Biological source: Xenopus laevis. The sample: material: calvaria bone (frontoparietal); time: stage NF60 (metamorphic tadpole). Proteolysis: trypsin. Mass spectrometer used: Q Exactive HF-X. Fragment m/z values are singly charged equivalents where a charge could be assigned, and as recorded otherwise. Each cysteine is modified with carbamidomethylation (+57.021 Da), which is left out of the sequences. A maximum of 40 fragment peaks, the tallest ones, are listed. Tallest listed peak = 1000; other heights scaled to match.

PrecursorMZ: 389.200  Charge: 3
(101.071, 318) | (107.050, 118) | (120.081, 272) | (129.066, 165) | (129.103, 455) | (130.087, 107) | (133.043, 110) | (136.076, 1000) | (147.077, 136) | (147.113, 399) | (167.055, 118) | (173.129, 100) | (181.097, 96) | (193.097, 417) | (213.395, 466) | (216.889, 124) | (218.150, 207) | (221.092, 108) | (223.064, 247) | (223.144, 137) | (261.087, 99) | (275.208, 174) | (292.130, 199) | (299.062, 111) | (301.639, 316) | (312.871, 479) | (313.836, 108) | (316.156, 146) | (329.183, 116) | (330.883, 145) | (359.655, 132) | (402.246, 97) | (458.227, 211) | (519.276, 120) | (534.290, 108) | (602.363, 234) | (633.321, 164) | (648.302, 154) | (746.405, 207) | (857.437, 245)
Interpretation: AGYQLNEDKK
Confidence in the match: high
Modified residues: none
Elemental formula: C50H80N14O18
Monoisotopic mass: 1164.5775 Da
Matched intensity: 41%
Backbone bonds with an ion: 7 of 9
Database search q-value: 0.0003
Precursor neutral mass: 1164.578 Da
Order not fixed by the main ion series: A1-G2, E7-D8
Peak assignments:
(101.071, 318) [a2] | (107.050, 118) [unassigned] | (120.081, 272) [unassigned] | (129.066, 165) [b2] | (129.103, 455) [y1-H2O] | (130.087, 107) [y1-NH3] | (133.043, 110) [unassigned] | (136.076, 1000) [immonium Y] | (147.077, 136) [unassigned] | (147.113, 399) [y1] | (167.055, 118) [unassigned] | (173.129, 100) [unassigned] | (181.097, 96) [unassigned] | (193.097, 417) [unassigned] | (213.395, 466) [unassigned] | (216.889, 124) [unassigned] | (218.150, 207) [unassigned] | (221.092, 108) [unassigned] | (223.064, 247) [unassigned] | (223.144, 137) [unassigned] | (261.087, 99) [unassigned] | (275.208, 174) [y2] | (292.130, 199) [b3] | (299.062, 111) [unassigned] | (301.639, 316) [unassigned] | (312.871, 479) [unassigned] | (313.836, 108) [unassigned] | (316.156, 146) [unassigned] | (329.183, 116) [unassigned] | (330.883, 145) [unassigned] | (359.655, 132) [unassigned] | (402.246, 97) [unassigned] | (458.227, 211) [unassigned] | (519.276, 120) [y4] | (534.290, 108) [unassigned] | (602.363, 234) [unassigned] | (633.321, 164) [y5] | (648.302, 154) [unassigned] | (746.405, 207) [y6] | (857.437, 245) [y7-NH3]